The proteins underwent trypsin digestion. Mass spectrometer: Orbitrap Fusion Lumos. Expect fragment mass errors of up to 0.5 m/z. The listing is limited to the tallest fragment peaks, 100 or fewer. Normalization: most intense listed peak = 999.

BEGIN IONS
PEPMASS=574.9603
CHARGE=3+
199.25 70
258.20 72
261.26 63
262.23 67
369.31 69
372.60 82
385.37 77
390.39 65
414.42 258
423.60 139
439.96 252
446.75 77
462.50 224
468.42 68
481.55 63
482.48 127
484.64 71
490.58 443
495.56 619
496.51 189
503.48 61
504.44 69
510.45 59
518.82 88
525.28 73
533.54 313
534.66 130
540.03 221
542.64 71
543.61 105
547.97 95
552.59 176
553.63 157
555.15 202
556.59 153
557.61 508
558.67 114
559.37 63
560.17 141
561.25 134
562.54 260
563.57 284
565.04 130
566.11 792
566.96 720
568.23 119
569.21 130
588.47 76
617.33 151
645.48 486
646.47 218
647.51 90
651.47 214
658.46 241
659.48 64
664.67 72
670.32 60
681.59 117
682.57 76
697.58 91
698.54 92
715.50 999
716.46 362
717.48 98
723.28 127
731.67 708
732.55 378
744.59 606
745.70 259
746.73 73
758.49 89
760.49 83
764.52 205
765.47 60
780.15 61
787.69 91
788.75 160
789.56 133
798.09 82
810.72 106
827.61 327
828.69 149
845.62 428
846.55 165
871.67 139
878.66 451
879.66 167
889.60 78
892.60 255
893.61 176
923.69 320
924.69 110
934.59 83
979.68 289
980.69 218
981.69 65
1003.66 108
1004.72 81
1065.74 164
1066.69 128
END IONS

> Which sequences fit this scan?
RVEPYVTYGYPNHK
Posterior probability: 99%

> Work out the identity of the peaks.
y4 at 495.56, y5 at 658.46, y6 at 715.50, y7 at 878.66, y7++ at 439.96, y8 at 979.68, y8++ at 490.58, y9++ at 540.03, b3 at 385.37, b4 at 482.48, b5 at 645.48, b6 at 744.59, b7 at 845.62, b7++ at 423.60, b9 at 1065.74, b9++ at 533.54, y8-H2O++ at 481.55, b7-H2O at 827.61, b13-H2O++ at 780.15, precursor-H2O+++ at 569.21, y4 13C at 496.51, b5 13C at 646.47, y5 13C at 659.48, y6 13C at 716.46, b6 13C at 745.70, b7-H2O 13C at 828.69, b7 13C at 846.55, y7 13C at 879.66, y8 13C at 980.69, b9 13C at 1066.69